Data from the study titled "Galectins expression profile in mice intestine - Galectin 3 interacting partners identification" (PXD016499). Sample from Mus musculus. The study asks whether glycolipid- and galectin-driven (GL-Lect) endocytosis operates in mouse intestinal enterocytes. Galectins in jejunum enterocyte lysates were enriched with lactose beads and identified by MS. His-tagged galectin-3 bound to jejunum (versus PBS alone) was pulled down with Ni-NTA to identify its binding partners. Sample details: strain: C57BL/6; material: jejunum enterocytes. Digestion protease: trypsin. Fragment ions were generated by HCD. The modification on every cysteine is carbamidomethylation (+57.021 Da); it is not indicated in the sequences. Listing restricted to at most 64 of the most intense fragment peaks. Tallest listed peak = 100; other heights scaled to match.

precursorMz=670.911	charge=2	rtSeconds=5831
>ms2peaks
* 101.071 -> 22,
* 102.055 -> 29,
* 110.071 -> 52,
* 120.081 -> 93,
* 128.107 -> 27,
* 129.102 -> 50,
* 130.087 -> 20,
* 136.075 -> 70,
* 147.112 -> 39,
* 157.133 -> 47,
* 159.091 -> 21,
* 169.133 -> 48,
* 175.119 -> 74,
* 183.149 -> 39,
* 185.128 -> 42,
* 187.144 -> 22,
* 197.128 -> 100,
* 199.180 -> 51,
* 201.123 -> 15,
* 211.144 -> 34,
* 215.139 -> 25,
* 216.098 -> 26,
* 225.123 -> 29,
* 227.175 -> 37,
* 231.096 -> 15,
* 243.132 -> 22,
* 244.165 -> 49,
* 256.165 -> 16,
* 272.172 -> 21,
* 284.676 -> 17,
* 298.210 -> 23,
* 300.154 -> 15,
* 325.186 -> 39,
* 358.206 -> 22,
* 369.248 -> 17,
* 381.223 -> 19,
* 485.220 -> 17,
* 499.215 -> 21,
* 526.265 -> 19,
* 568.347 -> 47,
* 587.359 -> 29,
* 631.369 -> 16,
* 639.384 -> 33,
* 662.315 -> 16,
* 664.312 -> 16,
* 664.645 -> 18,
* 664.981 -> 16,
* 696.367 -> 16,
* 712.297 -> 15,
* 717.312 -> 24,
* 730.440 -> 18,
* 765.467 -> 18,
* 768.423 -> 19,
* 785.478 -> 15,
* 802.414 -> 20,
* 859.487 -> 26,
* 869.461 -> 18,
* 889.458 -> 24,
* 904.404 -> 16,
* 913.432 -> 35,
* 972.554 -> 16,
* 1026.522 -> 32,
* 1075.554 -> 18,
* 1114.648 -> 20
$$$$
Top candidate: LLAALEVASAALAK
Estimated confidence: 0.99
Mods: none
Formula: C61H109N15O18
Calculated mass: 1339.8075 Da
Intensity explained: 20%
Protein match: Serine/threonine-protein kinase ULK3 (Ulk3, Q3U3Q1)
Protein positions: 376-389
Order not shown by the fragments: A8-A13
Ion assignments: 102.055 (imm E), 129.102 (y1-H2O+), 130.087 (y1-NH3+), 147.112 (y1+), 199.180 (a2+), 201.123 (y2-NH3+), 227.175 (b2+), 298.210 (b3+), 369.248 (b4+), 631.369 (y7+), 730.440 (y8+), 859.487 (y9+), 972.554 (y10+), 1114.648 (y12+)